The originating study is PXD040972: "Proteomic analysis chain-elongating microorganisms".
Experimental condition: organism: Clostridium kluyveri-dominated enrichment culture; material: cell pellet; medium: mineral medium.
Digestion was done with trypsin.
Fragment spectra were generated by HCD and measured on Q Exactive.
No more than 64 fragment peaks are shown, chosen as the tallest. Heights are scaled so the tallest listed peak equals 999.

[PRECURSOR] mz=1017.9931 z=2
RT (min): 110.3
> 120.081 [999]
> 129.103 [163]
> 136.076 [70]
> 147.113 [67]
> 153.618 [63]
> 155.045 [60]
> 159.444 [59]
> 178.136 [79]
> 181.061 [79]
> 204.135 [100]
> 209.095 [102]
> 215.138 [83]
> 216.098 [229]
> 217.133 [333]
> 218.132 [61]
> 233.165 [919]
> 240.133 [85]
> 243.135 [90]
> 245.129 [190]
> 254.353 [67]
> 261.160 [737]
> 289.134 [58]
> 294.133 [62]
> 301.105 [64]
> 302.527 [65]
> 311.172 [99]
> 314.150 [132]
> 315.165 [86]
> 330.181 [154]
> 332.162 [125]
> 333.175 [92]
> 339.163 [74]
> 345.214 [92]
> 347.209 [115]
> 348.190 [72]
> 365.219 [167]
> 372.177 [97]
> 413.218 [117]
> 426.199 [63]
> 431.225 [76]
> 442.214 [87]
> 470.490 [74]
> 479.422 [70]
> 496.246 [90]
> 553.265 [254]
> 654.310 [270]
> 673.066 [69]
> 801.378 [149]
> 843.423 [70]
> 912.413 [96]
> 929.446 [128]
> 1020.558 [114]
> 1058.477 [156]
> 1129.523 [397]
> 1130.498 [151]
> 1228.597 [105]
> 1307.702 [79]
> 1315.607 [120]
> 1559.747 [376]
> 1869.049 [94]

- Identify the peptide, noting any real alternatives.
  FLSQPFSVAEQFTGYEGK
Estimated confidence: 99%

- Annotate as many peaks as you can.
  120.081 = imm(F), 129.103 = y1-H2O, 136.076 = imm(Y), 147.113 = y1, 204.135 = y2, 216.098 = int(SQ), 217.133 = int(PF-CO), 233.165 = a2, 245.129 = int(PF), 261.160 = b2, 314.150 = int(PFS-H2O), 315.165 = y3-H2O, 330.181 = b3-H2O, 332.162 = int(PFS), 333.175 = y3, 348.190 = b3, 496.246 = y4, 553.265 = y5, 654.310 = y6, 801.378 = y7, 912.413 = y8-NH3, 929.446 = y8, 1058.477 = y9, 1129.523 = y10, 1228.597 = y11, 1315.607 = y12, 1559.747 = y14

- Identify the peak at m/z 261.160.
  m/z 261.160, ion b2, the first 2 residues (FL), charge 1+.

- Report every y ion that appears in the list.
  y1, y2, y3, y4, y5, y6, y7, y8, y9, y10, y11, y12 and y14.

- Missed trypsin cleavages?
  Zero missed sites.